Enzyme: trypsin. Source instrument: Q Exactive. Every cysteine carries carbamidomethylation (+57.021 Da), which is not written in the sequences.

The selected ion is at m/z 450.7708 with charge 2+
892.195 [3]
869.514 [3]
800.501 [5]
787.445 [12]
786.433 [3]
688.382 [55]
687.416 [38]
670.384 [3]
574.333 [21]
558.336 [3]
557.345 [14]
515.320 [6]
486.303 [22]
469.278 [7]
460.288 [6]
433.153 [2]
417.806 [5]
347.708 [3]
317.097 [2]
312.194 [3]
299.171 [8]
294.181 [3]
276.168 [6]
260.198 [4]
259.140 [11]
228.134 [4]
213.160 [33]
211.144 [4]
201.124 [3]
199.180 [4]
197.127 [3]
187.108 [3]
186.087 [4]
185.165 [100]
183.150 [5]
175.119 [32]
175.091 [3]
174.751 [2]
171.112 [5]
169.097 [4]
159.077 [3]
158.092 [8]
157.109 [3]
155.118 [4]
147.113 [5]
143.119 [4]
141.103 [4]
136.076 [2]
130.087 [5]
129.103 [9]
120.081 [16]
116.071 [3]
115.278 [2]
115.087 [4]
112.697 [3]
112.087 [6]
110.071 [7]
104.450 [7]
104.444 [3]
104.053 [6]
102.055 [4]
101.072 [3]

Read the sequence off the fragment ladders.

Charge 2+ and m/z 450.7708 put the neutral mass of the precursor at 899.527 Da.

y ladder (C-terminus first), start = water + proton (19.018):
y1 175.119: +156.101 = R
y2 276.168: +101.049 = T
y4 486.303: +210.135 = possibly L/I + P
y5 557.345: +71.042 = A
y6 688.382: +131.037 = M
y7 787.445: +99.063 = V
From the final y ion to the whole peptide (MH+): 113.09 = L/I

Sequence with mass gaps: LVMA[210.135]TR. I and L are not distinguished.

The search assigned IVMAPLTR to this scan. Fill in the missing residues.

210.135: PL, 210.137 by calculation
Whole peptide: calculated 899.526 Da, measured 899.527.

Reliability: confident
Fragment assignments: 175.119 -> y1, 276.168 -> y2, 486.303 -> y4, 557.345 -> y5, 688.382 -> y6, 787.445 -> y7, 213.160 -> b2, 157.109 -> y1-H2O, 158.092 -> y1-NH3, 259.140 -> y2-NH3, 469.278 -> y4-NH3, 185.165 -> a2, 141.103 -> internal AP-CO, 169.097 -> internal AP, 183.150 -> internal PL-CO, 211.144 -> internal PL, 294.181 -> internal PLT-H2O, 312.194 -> internal PLT, 104.053 -> immonium M, 112.087 -> immonium R-NH3
Further peaks fit a co-eluting peptide: VIINALTR, 2+, precursor 450.29. Ions: 460.288 -> y4, 574.333 -> y5, 687.416 -> y6, 800.501 -> y7